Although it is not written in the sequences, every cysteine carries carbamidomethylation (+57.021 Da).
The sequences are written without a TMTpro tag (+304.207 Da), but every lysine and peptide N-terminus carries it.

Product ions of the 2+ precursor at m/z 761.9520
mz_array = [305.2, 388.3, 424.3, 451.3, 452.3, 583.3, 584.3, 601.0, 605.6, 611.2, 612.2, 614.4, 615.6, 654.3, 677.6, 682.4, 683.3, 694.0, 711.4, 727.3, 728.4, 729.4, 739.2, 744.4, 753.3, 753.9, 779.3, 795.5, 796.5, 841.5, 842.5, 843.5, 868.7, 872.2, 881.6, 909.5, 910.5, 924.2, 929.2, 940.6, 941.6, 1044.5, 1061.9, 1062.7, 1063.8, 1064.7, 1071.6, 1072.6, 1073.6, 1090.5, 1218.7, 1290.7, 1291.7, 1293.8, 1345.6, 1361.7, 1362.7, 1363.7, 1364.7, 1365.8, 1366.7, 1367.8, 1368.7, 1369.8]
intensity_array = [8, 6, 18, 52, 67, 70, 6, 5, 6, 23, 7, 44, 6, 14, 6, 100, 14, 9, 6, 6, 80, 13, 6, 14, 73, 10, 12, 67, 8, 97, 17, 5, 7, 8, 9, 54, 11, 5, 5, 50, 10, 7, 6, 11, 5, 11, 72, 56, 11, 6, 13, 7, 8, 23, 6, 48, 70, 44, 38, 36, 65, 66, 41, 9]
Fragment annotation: y1 +K (451.3), y2 +Y (614.4), y3 +N (728.4), y4 +L (841.5), y5 +V (940.6), y6 +M (1071.6), b1 +F (452.3), b2 +M (583.3), b3 +V (682.4), b4 +L (795.5), b5 +N (909.5), y3-NH3 (711.4), a1 (424.3), a3 (654.3), a5 (881.6), a6 (1044.5), p-H2O 2+ (753.3), b2 iso1 (584.3), y2 iso1 (615.6), b3 iso1 (683.3), y3 iso1 (729.4), b4 iso1 (796.5), y4 iso1 (842.5), b5 iso1 (910.5), y5 iso1 (941.6)
Proposed sequence: FMVLNYK (99%)
Modifications: only the fixed ones; Molecular formula: C60[13C]14H117N11[15N]4O16S; Monoisotopic mass: 1521.8875 Da; Bonds covered: 6 of 6; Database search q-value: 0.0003; Precursor neutral mass: 1521.889 Da

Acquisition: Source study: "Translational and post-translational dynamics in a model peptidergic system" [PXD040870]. Biological source: Rattus norvegicus. Protein digestion was performed with trypsin. MS/MS on Orbitrap Fusion Lumos, fragmentation by CID. The fragment scans are low resolution (about ±0.5 m/z).